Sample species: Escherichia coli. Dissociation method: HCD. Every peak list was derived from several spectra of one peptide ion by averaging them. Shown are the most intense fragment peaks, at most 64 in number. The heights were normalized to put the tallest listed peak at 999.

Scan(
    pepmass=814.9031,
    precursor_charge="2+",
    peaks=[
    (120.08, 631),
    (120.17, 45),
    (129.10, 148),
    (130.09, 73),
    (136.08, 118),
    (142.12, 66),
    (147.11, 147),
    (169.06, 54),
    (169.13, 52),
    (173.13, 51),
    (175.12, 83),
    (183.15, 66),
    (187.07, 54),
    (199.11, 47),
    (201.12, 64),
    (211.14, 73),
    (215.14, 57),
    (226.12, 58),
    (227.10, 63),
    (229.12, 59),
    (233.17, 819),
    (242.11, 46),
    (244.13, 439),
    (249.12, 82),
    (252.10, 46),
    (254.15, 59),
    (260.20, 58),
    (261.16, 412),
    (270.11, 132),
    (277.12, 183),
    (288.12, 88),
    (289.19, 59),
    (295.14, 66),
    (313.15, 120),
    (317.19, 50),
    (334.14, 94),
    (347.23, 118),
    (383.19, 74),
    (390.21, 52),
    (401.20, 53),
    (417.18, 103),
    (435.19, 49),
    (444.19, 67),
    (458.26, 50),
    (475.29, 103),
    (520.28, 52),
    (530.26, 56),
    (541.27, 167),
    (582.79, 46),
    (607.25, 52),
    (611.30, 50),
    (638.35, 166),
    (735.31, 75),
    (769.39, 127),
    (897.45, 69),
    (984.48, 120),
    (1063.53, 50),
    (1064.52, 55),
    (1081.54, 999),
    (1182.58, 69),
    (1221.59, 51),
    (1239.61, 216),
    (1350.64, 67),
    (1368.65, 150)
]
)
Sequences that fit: {"LFEGTPSQMYQSLK": "almost certain, 99%"}
Modifications: none
Molecular formula: C73H113N17O23S
Backbone bonds with an ion: 12 of 13
Residues the ladder does not order: L1-F2
Peaks accounted for: immonium F = 120.08, y1-H2O = 129.10, y1-NH3 = 130.09, immonium Y = 136.08, y1 = 147.11, internal-EG-H2O = 169.06, internal-SL-CO = 173.13, internal-EG = 187.07, internal-TP = 199.11, internal-SL = 201.12, a2 = 233.17, internal-FE-CO = 249.12, y2 = 260.20, b2 = 261.16, internal-EGT-H2O = 270.11, internal-FE = 277.12, internal-EGT = 288.12, internal-PSQ-H2O = 295.14, internal-PSQ = 313.15, internal-FEG = 334.14, y3 = 347.23, b3 = 390.21, internal-FEGT = 435.19, internal-PSQM = 444.19, y4-NH3 = 458.26, y4 = 475.29, b5-H2O = 530.26, y9 2+ = 541.27, y10-H2O 2+ = 582.79, internal-PSQMY = 607.25, y11-H2O 2+ = 611.30, y5 = 638.35, internal-PSQMYQ = 735.31, y6 = 769.39, y7 = 897.45, y8 = 984.48, y9-H2O = 1063.53, y9-H2O iso1 = 1064.52, y9 = 1081.54, y10 = 1182.58, y11-H2O = 1221.59, y11 = 1239.61, y12-H2O = 1350.64, y12 = 1368.65